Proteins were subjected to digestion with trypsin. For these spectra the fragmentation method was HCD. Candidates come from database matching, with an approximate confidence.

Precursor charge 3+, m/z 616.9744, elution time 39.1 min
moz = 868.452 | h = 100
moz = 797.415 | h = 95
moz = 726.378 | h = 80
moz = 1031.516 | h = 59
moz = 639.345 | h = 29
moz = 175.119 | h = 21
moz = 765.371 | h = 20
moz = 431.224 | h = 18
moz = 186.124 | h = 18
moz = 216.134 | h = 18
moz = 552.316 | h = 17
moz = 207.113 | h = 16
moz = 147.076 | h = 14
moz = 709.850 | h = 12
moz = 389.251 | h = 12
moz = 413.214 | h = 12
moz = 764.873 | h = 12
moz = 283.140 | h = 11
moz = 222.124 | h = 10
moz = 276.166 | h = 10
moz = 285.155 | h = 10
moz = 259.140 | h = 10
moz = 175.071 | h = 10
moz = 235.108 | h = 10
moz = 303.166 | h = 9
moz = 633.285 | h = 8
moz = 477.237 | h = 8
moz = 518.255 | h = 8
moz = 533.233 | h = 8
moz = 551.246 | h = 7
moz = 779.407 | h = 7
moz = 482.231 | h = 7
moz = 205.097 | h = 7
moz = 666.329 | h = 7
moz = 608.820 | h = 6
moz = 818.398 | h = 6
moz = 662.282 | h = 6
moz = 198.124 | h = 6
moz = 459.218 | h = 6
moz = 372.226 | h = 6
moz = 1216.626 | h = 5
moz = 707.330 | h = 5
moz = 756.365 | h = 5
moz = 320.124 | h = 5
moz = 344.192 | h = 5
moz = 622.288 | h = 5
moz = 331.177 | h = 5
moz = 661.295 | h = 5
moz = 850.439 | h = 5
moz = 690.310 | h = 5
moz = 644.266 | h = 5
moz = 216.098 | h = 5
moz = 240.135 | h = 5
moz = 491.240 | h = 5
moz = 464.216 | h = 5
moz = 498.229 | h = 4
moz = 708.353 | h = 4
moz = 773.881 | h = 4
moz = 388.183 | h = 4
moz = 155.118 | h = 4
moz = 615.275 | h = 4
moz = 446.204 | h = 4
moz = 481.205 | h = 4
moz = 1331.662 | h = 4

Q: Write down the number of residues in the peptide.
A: It has 17 residues.

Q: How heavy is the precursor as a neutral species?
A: The expression (m/z − 1.00728) × 3 evaluates to 1847.901 Da.

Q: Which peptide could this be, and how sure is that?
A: SSKQSN(deam)GKYAASSYLTR (confidence 99%)

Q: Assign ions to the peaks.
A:
- 175.119: y1
- 276.166: y2
- 389.251: y3
- 552.316: y4
- 639.345: y5
- 726.378: y6
- 797.415: y7
- 868.452: y8
- 1031.516: y9
- 1216.626: y11
- 608.820: y11^2+
- 1331.662: y12
- 666.329: y12^2+
- 709.850: y13^2+
- 773.881: y14^2+
- 175.071: b2
- 303.166: b3
- 431.224: b4
- 518.255: b5
- 633.285: b6
- 690.310: b7
- 818.398: b8
- 491.240: b9^2+
- 259.140: y2-NH3
- 372.226: y3-NH3
- 186.124: y3-H2O^2+
- 779.407: y7-H2O
- 850.439: y8-H2O
- 764.873: y14-H2O^2+
- 765.371: y14-NH3^2+
- 285.155: b3-H2O
- 413.214: b4-H2O
- 207.113: b4-H2O^2+
- 615.275: b6-H2O
- 482.231: b9-H2O^2+
- 147.076: a2
- 198.124: internal-SK-H2O
- 216.098: internal-QS
- 216.134: internal-SK
- 235.108: internal-YA
- 344.192: internal-SKQ
- 388.183: internal-SN(deam)GK
- 459.218: internal-KQSN(deam)
- 464.216: internal-N(deam)GKY

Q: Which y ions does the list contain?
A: y1, y2, y3, y4, y5, y6, y7, y8, y9, y11, y12, y13 and y14.